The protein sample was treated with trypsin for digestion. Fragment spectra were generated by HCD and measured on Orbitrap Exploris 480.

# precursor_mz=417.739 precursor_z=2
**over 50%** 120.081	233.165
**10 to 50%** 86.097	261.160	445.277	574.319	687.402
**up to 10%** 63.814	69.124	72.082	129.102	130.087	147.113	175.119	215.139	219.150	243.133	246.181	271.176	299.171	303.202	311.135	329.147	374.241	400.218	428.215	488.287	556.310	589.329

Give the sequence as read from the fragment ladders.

A precursor at m/z 417.739 with charge 2+ means a neutral mass of 833.463 Da.

With water plus a proton (19.018) as the starting point, the y ladder from the C-terminus reads:
y1 147.113: +128.095 = K
y2 246.181: +99.068 = V
y3 303.202: +57.021 = G
y4 374.241: +71.039 = A
y5 445.277: +71.036 = A
y6 574.319: +129.042 = E
y7 687.402: +113.083 = L/I
How far from the last y ion to MH+? 147.07 = F

matched_peptide = FLEAAGVK; calculated_mass = 833.465 Da. Note that the steps do not separate L from I.

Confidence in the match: 99%
Fragment ions: {"72.082": "imm V", "86.097": "imm L/I", "120.081": "imm F", "129.102": "y1-H2O", "130.087": "y1-NH3", "147.113": "y1", "215.139": "internal-LE-CO", "233.165": "a2", "243.133": "internal-LE", "246.181": "y2", "261.160": "b2", "299.171": "internal-AAGV", "303.202": "y3", "329.147": "internal-EAAG", "374.241": "y4", "445.277": "y5", "556.310": "y6-H2O", "574.319": "y6", "687.402": "y7"}